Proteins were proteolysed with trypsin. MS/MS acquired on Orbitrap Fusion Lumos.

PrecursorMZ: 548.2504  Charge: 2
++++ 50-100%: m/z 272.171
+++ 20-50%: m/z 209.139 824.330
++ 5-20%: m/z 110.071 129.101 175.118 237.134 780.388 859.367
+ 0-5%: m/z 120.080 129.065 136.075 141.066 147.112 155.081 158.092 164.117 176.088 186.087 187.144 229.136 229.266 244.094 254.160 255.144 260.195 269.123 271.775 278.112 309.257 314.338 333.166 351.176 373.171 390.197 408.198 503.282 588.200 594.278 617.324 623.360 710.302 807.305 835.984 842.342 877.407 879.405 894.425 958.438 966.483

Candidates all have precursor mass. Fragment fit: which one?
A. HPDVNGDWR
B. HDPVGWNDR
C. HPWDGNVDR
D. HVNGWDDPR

The answer is HVNGWDDPR, option D. Matched fragment ions of the b and y series: 2 for A, 2 for B, 2 for C and 9 for D.

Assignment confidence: very high, 99%
Peak assignments:
175.118 y1+
272.171 y2+
859.367 y7+
958.438 y8+
237.134 b2+
351.176 b3+
408.198 b4+
594.278 b5+
824.330 b7+
158.092 y1-NH3+
254.160 y2-H2O+
255.144 y2-NH3+
842.342 y7-NH3+
333.166 b3-H2O+
807.305 b7-NH3+
209.139 a2+
110.071 H immonium
Likely interfering peptide: AGANYNINEK, charge 2, m/z 547.27; its peaks: b2+ 129.065, y1+ 147.112, y3+ 390.197, y4+ 503.282, y5+ 617.324, y6+ 780.388, y7+ 894.425